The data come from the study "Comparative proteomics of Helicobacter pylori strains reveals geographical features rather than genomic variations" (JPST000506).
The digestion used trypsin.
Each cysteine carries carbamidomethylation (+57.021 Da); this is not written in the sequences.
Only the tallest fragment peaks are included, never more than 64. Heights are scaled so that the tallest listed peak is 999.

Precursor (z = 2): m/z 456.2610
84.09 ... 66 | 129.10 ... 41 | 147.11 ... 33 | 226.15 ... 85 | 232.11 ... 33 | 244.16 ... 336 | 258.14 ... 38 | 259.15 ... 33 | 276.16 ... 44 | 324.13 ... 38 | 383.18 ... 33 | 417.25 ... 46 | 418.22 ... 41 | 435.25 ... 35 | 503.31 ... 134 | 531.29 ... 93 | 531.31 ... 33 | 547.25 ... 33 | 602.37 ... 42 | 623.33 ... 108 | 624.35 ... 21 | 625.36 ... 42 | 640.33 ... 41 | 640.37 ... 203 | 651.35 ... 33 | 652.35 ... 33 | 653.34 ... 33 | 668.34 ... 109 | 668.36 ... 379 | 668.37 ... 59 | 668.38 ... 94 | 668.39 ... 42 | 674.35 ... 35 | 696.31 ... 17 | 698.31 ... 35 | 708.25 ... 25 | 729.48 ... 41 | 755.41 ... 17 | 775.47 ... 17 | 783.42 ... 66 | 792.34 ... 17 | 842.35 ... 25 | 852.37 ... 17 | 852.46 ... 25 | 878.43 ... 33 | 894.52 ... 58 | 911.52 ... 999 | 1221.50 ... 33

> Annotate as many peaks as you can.
147.11 [y1 +K] | 244.16 [y2 +P] | 755.41 [y6] | 418.22 [b3 +RFN] | 668.36 [b5 +LH] | 226.15 [y2-H2O] | 640.37 [a5] | 911.52 [prec]

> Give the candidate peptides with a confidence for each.
RFNLHPK
Probability correct: 95%
Not ruled out: nothing close

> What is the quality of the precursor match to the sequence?
The theoretical value, m/z 456.2641, yields a relative error of -6.9 ppm.